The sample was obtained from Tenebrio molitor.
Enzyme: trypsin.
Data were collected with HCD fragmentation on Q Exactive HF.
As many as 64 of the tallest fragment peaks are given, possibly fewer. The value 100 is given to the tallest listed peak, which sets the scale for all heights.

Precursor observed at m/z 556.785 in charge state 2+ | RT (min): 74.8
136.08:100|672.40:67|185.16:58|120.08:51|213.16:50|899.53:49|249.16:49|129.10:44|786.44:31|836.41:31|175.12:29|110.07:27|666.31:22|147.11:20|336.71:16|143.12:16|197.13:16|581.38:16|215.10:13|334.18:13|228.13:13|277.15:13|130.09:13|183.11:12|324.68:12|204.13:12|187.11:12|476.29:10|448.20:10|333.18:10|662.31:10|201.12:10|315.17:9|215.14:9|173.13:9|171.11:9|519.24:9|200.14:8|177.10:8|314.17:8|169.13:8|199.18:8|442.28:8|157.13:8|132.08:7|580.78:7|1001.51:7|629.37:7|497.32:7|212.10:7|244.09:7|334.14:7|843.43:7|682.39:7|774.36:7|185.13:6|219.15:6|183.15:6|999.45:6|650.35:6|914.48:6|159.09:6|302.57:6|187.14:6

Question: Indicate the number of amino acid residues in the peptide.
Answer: Residues: 10.

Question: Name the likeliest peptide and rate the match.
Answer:
* LYGIFADEGK | 0.99

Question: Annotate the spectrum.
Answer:
y1 +K: 147.11
y2 +G: 204.13
y3 +E: 333.18
y4 +D: 448.20
y5 +A: 519.24
y6 +F: 666.31
y8 +GI: 836.41
b2 +LY: 277.15
b3 +G: 334.18
y1-H2O: 129.10
y1-NH3: 130.09
y2-NH3: 187.11
y3-H2O: 315.17
a2: 249.16
int. FAD: 334.14
Imm-F: 120.08
Imm-Y: 136.08

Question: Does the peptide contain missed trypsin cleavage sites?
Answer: No, none.

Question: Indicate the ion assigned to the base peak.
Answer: That's Imm-Y at m/z 136.08, in other words the immonium ion of tyrosine.